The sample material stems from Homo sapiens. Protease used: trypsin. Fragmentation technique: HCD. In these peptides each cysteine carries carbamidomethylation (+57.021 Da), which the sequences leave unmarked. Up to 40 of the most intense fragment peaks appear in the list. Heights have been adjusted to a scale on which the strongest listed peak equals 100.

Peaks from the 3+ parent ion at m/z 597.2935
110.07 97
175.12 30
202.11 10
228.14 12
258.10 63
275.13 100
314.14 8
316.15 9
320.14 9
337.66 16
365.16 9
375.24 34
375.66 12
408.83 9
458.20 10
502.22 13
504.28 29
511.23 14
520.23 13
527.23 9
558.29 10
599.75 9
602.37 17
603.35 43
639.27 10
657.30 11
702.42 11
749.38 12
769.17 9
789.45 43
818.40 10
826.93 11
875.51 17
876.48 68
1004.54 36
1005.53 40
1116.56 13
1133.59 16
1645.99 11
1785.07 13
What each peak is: 175.12 (y1 +R); 375.24 (y3 +SL); 504.28 (y4 +Q[Deamidated]); 603.35 (y5 +V); 702.42 (y6 +V); 789.45 (y7 +S); 876.48 (y8 +S); 1005.53 (y9 +E); 1133.59 (y10 +Q); 275.13 (b2 +HH); 520.23 (b5 +GTS); 657.30 (b6 +H); 1116.56 (y10-NH3); 558.29 (y10-H2O²⁺); 749.38 (y14-H2O²⁺); 818.40 (y15-NH3²⁺); 314.14 (b3-H2O); 502.22 (b5-H2O); 639.27 (b6-H2O); 320.14 (b6-H2O²⁺); 316.15 (int VQ[Deamidated]S); 110.07 (imm(H))
Peptide: HHGTSHQESSVVQ[Deamidated]SLR (prob. 99%)
Molecular formula: C73H116N26O27
Calculated mass: 1788.8503 Da
Cleavages seen: 11 of 15
Residues whose order the peaks leave open: G3-S5, S14-L15